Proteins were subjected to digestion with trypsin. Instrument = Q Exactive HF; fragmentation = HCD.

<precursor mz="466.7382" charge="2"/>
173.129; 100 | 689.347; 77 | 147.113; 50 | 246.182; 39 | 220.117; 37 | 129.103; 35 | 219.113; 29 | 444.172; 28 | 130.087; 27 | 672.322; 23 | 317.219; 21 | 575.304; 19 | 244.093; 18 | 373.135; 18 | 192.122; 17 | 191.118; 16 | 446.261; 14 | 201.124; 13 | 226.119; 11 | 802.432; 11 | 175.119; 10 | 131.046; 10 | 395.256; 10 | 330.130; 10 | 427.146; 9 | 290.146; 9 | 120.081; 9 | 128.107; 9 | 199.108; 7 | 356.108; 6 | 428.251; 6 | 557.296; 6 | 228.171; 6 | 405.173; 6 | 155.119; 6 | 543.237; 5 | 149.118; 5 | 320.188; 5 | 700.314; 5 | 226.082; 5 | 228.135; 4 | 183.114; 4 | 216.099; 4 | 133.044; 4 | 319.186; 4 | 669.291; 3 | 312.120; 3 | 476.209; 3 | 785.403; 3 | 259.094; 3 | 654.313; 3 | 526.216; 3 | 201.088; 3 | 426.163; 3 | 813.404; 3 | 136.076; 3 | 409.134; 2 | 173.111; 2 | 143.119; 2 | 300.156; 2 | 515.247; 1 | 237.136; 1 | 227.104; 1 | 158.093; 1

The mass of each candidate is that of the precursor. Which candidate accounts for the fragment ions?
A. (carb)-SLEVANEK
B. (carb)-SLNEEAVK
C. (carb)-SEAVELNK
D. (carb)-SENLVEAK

Candidate B: (carb)-SLNEEAVK. b and y ions that find a matching peak: 4 for A, 8 for B, 4 for C and 4 for D.

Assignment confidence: probable
Ion assignments: [(129.103, "y1-H2O"), (130.087, "y1-NH3"), (131.046, "b1"), (147.113, "y1"), (226.119, "b2-H2O"), (228.171, "y2-H2O"), (246.182, "y2"), (300.156, "EAV internal"), (312.120, "EEA-H2O internal"), (317.219, "y3"), (330.130, "EEA internal"), (373.135, "NEE internal"), (428.251, "y4-H2O"), (444.172, "NEEA internal"), (446.261, "y4"), (557.296, "y5-H2O"), (575.304, "y5"), (669.291, "b6-H2O"), (672.322, "y6-NH3"), (689.347, "y6"), (785.403, "y7-NH3"), (802.432, "y7")]